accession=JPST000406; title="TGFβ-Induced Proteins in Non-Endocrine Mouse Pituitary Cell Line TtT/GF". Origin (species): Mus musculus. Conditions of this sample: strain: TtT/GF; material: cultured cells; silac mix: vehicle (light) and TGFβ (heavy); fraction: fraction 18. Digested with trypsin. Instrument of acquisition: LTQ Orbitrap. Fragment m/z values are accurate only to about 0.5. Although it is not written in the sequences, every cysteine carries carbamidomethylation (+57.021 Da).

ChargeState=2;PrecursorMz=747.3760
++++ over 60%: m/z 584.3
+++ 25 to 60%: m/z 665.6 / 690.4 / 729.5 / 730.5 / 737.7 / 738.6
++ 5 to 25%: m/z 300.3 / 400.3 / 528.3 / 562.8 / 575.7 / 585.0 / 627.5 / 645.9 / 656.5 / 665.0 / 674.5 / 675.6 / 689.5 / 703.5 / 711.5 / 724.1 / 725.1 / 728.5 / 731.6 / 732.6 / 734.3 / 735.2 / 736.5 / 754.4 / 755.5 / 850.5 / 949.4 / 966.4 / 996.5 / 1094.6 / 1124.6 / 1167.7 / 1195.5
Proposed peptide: NPSAQQQLVQSCK[Label:13C(6)]
Confidence: 99%
Modified residues: a heavy SILAC label on K13 | Molecular formula: C54[13C]6H102N20O22S | Mass error: -1.7 ppm | Explained intensity: 23% | Cleavages seen: 8 of 12 | Source protein: Talin-2 (Tln2, Q71LX4) | Location: 948-960 | Protein's organism: Mus musculus
Annotated peaks: y3 (400.3); y4 (528.3); y9++ (562.8); y5 (627.5); y12++ (690.4); b7 (754.4); b9 (966.4); y8 (996.5); b10 (1094.6); y9 (1124.6); y10 (1195.5)